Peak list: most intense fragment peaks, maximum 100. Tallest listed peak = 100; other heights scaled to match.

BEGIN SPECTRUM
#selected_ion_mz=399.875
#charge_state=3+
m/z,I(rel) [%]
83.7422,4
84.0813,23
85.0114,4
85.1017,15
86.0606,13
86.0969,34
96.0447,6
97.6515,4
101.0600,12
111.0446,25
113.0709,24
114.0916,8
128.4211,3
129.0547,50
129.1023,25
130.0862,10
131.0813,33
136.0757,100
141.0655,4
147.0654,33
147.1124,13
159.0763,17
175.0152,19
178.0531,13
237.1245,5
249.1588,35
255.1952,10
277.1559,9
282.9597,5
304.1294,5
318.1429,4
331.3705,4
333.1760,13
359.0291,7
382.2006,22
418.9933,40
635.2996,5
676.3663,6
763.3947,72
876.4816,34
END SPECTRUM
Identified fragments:
  147.1124 y1
  333.1760 y3
  676.3663 y6
  763.3947 y7
  382.2006 y7++
  876.4816 y8
  159.0763 b2
  129.1023 y1-H2O
  130.0862 y1-NH3
  141.0655 b2-H2O
  304.1294 b3-H2O
  131.0813 a2
  249.1588 YL-CO internal
  277.1559 YL internal
  84.0813 immonium K-NH3
  86.0969 immonium L/I
  136.0757 immonium Y
Candidate peptides:
1) GTYLSTNKGEK | 0.99
Chemical formula: C51H84N14O19
Monoisotopic mass: 1196.6037 Da
Matched intensity: 59%
Bonds covered: 6 of 10
Order taken from the database: G1-T2, T6-K8, G9-E10

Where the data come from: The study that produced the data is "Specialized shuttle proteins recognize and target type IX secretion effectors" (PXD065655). Sample origin: Flavobacterium johnsoniae. Proteins were digested with trypsin. Tandem mass spectra were obtained on Q Exactive Plus. Note that fragments of known charge are reported as if singly charged.